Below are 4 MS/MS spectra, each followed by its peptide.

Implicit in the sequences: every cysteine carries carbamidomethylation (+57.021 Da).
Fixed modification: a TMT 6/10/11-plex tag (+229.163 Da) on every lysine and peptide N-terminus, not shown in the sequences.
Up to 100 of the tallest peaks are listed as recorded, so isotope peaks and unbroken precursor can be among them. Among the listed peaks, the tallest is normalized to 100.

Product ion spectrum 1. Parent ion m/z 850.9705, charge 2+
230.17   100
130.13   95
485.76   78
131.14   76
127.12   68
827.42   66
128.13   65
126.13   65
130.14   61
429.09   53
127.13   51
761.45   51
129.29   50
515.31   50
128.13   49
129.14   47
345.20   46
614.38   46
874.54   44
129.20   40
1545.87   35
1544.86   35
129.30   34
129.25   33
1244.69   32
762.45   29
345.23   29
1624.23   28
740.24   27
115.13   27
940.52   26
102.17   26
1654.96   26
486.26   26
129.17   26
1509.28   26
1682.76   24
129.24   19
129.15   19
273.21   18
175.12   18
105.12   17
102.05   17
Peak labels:
- y1, 175.12
- y8, 827.42
- y9, 940.52
- b1, 345.20
- b3, 515.31
- b4, 614.38
- b5, 761.45
- b6, 874.54
- reporter ion, 126.13
- reporter ion, 127.12
- reporter ion, 127.13
- reporter ion, 128.13
- reporter ion, 128.13
- reporter ion, 129.14
- reporter ion, 130.13
- reporter ion, 130.14
- reporter ion, 131.14
- b5 M+1, 762.45
Assignment: DLGVFIPAPMAQGR [90%]
Cleavages seen: 6 of 13 | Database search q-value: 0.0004

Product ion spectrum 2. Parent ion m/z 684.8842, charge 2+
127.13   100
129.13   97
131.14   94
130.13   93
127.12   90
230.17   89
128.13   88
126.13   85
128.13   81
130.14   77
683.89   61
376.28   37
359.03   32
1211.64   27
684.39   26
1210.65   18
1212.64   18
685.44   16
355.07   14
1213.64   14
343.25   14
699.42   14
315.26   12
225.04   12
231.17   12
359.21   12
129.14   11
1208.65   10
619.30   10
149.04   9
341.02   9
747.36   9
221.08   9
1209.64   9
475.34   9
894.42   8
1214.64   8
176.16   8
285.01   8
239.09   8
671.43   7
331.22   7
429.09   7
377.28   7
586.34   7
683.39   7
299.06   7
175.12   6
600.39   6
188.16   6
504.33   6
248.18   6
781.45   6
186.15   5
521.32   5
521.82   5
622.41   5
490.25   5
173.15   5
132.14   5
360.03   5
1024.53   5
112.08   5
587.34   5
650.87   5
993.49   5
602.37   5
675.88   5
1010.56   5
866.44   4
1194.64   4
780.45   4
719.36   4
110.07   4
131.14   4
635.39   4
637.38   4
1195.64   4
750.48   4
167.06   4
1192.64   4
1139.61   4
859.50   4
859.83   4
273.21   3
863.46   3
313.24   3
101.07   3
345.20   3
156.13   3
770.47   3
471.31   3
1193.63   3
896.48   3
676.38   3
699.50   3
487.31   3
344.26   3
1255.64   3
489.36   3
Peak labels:
- y1, 376.28
- y2, 475.34
- y3, 622.41
- y4, 750.48
- y6, 1010.56
- b1, 359.21
- b2, 490.25
- b3, 619.30
- b4, 747.36
- b5, 894.42
- b6, 993.49
- a1, 331.22
- a4, 719.36
- parent-18(2+), 675.88
- imm(Q), 101.07
- intact tag, 230.17
- reporter ion, 126.13
- reporter ion, 127.12
- reporter ion, 127.13
- reporter ion, 128.13
- reporter ion, 128.13
- reporter ion, 129.13
- reporter ion, 129.14
- reporter ion, 130.13
- reporter ion, 130.14
- reporter ion, 131.14
- reporter ion, 131.14
- reporter ion M+1, 132.14
- intact tag M+1, 231.17
- y1 M+1, 377.28
- parent-18(2+) M+1, 676.38
Assignment: EMEQFVK [99%]
Cleavages seen: 6 of 6 | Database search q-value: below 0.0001

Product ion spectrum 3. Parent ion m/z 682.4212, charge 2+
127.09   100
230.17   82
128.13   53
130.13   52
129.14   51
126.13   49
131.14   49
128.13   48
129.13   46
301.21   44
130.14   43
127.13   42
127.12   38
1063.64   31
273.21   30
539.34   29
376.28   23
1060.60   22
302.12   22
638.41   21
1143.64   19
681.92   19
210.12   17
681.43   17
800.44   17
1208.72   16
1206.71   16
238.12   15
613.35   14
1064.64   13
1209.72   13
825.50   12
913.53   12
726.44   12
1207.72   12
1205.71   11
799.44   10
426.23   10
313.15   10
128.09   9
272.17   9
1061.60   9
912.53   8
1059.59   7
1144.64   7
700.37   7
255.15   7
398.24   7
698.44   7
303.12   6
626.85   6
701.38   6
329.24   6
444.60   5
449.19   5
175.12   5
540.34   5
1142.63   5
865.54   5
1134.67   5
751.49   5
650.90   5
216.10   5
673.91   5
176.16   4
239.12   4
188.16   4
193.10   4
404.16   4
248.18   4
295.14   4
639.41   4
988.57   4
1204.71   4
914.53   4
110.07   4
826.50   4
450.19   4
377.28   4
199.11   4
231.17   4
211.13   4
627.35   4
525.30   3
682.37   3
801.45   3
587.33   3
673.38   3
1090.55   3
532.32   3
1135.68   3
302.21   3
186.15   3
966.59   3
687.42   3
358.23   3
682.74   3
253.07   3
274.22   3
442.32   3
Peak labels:
- y1, 376.28
- y2, 539.34
- y3, 638.41
- y4, 751.49
- y5, 865.54
- y6, 966.59
- y7, 1063.64
- y7(2+), 532.32
- b1, 301.21
- b4, 613.35
- b5, 726.44
- b6, 825.50
- b7, 988.57
- a1, 273.21
- a5, 698.44
- parent-17(2+), 673.91
- PTN-18 internal, 295.14
- PTN internal, 313.15
- PTNI internal, 426.23
- PTNIV internal, 525.30
- intact tag, 230.17
- reporter ion, 126.13
- reporter ion, 127.12
- reporter ion, 127.13
- reporter ion, 128.13
- reporter ion, 128.13
- reporter ion, 129.13
- reporter ion, 129.14
- reporter ion, 130.13
- reporter ion, 130.14
- reporter ion, 131.14
- intact tag M+1, 231.17
- a1 M+1, 274.22
- b1 M+1, 302.21
- y1 M+1, 377.28
- y2 M+1, 540.34
- y3 M+1, 639.41
- b6 M+1, 826.50
- y7 M+1, 1064.64
Assignment: APTNIVYK [99%]
Cleavages seen: 7 of 7 | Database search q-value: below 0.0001

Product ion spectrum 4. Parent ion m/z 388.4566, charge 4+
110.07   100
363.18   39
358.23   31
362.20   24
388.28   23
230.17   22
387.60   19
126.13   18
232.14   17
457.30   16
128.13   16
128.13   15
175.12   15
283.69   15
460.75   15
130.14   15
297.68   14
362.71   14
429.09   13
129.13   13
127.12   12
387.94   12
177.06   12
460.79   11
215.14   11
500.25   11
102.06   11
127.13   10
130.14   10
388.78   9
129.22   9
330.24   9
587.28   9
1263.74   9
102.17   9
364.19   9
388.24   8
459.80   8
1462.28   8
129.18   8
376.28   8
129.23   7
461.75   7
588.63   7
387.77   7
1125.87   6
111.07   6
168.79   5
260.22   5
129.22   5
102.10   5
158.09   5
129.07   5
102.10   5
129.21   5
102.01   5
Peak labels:
- y1, 175.12
- y2, 232.14
- y3, 363.18
- y4, 500.25
- y5, 587.28
- b1, 358.23
- b2, 457.30
- b3(2+), 297.68
- b4(2+), 362.20
- y1-17, 158.09
- a1, 330.24
- imm(E), 102.06
- imm(H), 110.07
- intact tag, 230.17
- reporter ion, 126.13
- reporter ion, 127.12
- reporter ion, 127.13
- reporter ion, 128.13
- reporter ion, 128.13
- reporter ion, 129.13
- reporter ion, 130.14
- reporter ion, 130.14
- imm(H) M+1, 111.07
- b4(2+) M+1, 362.71
- y3 M+1, 364.19
Assignment: QVHEIQSHMGR [99%]
Cleavages seen: 9 of 10 | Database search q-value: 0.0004

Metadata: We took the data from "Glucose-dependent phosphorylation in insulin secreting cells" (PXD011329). The biological material was derived from Rattus norvegicus. Digested with trypsin. The spectra were recorded on LTQ Orbitrap Elite.